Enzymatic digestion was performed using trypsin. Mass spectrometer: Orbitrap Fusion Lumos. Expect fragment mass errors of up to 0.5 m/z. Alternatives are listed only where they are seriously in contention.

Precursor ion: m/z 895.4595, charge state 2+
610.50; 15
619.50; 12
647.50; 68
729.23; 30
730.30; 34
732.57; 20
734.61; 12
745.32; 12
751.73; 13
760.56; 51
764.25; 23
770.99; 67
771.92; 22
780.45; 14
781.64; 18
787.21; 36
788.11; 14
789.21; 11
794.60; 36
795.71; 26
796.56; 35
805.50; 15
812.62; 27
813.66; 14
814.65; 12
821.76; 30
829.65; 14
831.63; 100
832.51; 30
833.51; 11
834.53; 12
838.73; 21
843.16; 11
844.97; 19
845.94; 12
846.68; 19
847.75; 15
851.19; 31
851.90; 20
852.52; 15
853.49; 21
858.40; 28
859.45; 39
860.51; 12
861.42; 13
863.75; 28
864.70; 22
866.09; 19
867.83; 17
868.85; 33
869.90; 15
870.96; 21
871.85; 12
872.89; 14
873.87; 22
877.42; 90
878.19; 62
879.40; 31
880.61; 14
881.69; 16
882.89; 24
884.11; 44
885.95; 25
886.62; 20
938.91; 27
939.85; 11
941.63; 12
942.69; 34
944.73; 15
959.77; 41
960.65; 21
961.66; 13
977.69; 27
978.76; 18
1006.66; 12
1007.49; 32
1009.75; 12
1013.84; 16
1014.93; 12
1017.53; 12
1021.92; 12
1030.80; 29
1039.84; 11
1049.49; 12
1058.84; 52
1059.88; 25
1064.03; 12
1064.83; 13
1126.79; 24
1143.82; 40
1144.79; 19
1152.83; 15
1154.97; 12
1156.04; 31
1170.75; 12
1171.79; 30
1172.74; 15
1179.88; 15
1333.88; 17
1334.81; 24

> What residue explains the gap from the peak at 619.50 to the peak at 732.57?
Observed difference: 113.07. Matching residue: leucine or isoleucine (L/I). Residue mass: 113.08.

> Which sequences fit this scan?
#1 VFENEINIAINQTER - 99%

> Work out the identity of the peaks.
y(5)+ = 647.50 | y(6)+ = 760.56 | y(7)+ = 831.63 | y(8)+ = 944.73 | y(9)+ = 1058.84 | y(10)+ = 1171.79 | b(5)+ = 619.50 | b(6)+ = 732.57 | b(8)+ = 959.77 | b(10)+ = 1143.82 | b(8)-H2O+ = 941.63 | b(10)-NH3+ = 1126.79 | p-H2O++ = 886.62 | y(7)+ isotope = 832.51 | b(8)+ isotope = 960.65 | y(9)+ isotope = 1059.88 | b(10)+ isotope = 1144.79 | y(10)+ isotope = 1172.74

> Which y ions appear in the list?
y5, y6, y7, y8, y9 and y10.

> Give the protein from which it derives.
leucine--tRNA ligase (SELMODRAFT_77212, D8QTN5), residues 797 to 811 (other genes whose proteins hold it: 1).